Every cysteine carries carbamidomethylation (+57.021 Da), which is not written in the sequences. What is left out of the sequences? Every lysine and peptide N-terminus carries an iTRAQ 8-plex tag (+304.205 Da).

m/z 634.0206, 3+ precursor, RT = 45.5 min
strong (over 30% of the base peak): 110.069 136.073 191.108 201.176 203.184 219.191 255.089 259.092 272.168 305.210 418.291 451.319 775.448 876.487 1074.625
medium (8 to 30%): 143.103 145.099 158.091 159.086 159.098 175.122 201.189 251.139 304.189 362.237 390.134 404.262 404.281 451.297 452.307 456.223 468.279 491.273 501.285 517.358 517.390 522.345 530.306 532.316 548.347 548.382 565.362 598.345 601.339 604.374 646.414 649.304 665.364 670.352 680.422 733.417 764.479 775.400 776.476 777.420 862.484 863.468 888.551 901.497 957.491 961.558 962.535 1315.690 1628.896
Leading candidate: LAFQHWIEAIDPR (0.35)
Observed mass: 1899.040 Da
Fragment assignments:
272.17 → y2
418.29 → b1
305.21 → tag ion
110.07 → Imm-H
1628.90 → b11
175.12 → y1
158.09 → y1-NH3
863.47 → b12(2+)
665.36 → b8(2+)

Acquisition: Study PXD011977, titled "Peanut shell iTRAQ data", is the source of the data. The biological source of the sample is Arachis hypogaea. Sample conditions: run type: fraction series; material: shell; extract: high-pH reversed-phase peptide fraction; itraq channels: mixed treatment conditions. The proteins were cleaved with trypsin. The peptides were measured on TripleTOF 5600.